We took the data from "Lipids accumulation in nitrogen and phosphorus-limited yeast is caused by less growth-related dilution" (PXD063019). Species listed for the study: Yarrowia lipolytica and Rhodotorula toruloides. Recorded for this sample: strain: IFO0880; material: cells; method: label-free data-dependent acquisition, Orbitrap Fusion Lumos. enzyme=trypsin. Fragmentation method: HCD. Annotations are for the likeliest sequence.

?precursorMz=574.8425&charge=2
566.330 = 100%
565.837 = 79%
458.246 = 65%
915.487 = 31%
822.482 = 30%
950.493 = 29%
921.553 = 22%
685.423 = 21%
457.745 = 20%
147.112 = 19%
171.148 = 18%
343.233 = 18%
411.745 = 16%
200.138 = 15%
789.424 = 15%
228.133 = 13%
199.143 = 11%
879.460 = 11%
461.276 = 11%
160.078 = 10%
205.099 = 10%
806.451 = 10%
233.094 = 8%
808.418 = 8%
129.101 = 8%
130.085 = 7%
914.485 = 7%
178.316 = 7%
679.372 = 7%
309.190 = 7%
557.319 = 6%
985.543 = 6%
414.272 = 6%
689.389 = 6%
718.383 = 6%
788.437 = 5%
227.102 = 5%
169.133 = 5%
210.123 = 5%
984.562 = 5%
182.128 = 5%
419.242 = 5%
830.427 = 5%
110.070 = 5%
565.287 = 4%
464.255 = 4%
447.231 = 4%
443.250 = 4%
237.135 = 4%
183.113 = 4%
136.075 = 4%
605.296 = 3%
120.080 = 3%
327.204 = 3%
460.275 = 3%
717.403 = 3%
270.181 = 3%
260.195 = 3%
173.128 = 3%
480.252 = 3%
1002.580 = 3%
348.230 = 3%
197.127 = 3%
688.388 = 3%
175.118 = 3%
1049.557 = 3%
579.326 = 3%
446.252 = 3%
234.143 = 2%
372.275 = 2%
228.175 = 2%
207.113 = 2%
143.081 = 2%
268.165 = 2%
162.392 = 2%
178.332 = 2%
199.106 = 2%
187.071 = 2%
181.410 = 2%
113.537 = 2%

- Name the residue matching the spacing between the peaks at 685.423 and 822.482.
  gap=137.059; residue=histidine (H); residue mass=137.059

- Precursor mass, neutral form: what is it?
  1147.670 Da, obtained as 2 × (m/z − 1.00728).

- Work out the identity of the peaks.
  147.112 (y(1) +K); 343.233 (y(3) +PV); 414.272 (y(4) +A); 685.423 (y(7) +GTI); 822.482 (y(8) +H); 411.745 (y(8)++); 921.553 (y(9) +V); 461.276 (y(9)++); 228.133 (b(2) +QV); 327.204 (b(3) +V); 464.255 (b(4) +H); 806.451 (b(8)); 1002.580 (b(10) +PV); 129.101 (y(1)-H2O); 130.085 (y(1)-NH3); 210.123 (b(2)-H2O); 309.190 (b(3)-H2O); 446.252 (b(4)-H2O); 447.231 (b(4)-NH3); 605.296 (b(6)-NH3); 717.403 (b(7)-H2O); 718.383 (b(7)-NH3); 788.437 (b(8)-H2O); 789.424 (b(8)-NH3); 443.250 (b(9)-H2O++); 984.562 (b(10)-H2O); 985.543 (b(10)-NH3); 200.138 (a(2)); 565.837 (prec-H2O++); 566.330 (prec-NH3++); 169.133 (int. PV-CO); 171.148 (int. VV-CO); 197.127 (int. PV); 199.143 (int. VV); 237.135 (int. VH); 268.165 (int. APV); 110.070 (H immonium)

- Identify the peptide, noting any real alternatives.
  QVVHGTIAPVK
ID confidence: 0.99
Could also be: none close

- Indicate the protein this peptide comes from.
  methylmalonate-semialdehyde dehydrogenase (CoA acylating) (Rt10032_c02g0941, A0A511KBZ8, Rhodotorula toruloides), residues 252 to 262; the same sequence is also encoded elsewhere (other genes: 3).

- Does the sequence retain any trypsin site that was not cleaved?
  Zero missed sites.

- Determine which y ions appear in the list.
  y1, y3, y4, y7, y8 and y9.

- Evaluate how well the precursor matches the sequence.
  The deviation from the calculated m/z of 574.8429 is -0.8 ppm.